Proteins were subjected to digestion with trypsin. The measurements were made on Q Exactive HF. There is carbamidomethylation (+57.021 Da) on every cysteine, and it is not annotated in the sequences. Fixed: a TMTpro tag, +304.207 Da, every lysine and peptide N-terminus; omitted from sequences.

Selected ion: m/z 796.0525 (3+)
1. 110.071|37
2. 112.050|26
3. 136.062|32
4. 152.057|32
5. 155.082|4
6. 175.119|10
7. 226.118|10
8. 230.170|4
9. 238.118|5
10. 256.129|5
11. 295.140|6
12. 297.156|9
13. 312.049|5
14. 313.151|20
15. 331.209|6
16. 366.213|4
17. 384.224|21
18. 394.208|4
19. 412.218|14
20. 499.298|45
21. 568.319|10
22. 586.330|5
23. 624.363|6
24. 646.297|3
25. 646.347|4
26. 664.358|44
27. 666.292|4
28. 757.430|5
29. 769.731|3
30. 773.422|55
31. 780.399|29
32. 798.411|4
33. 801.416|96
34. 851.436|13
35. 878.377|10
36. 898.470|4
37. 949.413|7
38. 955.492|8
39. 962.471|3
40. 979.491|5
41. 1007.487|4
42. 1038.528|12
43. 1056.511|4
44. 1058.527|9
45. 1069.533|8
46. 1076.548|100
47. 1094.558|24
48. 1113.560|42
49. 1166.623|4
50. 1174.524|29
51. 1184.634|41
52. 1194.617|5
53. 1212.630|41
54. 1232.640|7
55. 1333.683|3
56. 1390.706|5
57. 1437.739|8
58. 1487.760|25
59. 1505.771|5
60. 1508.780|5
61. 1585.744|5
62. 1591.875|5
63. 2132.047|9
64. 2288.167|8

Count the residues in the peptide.
The peptide is 22 residues long.

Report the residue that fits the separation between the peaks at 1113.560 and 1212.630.
They sit 99.070 apart, and that matches valine (V) (residue mass 99.068).

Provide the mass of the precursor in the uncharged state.
Subtract 1.00728 from the m/z and multiply the result by 3: 2385.136 Da.

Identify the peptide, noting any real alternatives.
GSGTGHPGTGVPQAPDS(+79.97)PAGVR, high

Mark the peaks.
mz,ion
175.119,y1+
331.209,y3+
499.298,y5+
666.292,y6+
878.377,y8+
949.413,y9+
1174.524,y11+
1585.744,y16+
664.358,b5+
801.416,b6+
898.470,b7+
955.492,b8+
1113.560,b10+
1212.630,b11+
1437.739,b13+
1508.780,b14+
568.319,y6-H3PO4+
780.399,y8-H3PO4+
851.436,y9-H3PO4+
979.491,y10-H3PO4+
1076.548,y11-H3PO4+
1232.640,y13-H3PO4+
1333.683,y14-H3PO4+
1390.706,y15-H3PO4+
1487.760,y16-H3PO4+
646.347,b5-H2O+
1038.528,b9-H2O+
1194.617,b11-H2O+
773.422,a6+
1184.634,a11+
155.082,internal-PG
226.118,internal-PQ
238.118,internal-PGT-H2O
256.129,internal-PGT
297.156,internal-PQA
313.151,internal-PGTG
394.208,internal-PQAP
412.218,internal-PGTGV
110.071,immonium H

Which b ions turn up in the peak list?
b5, b6, b7, b8, b10, b11, b13 and b14.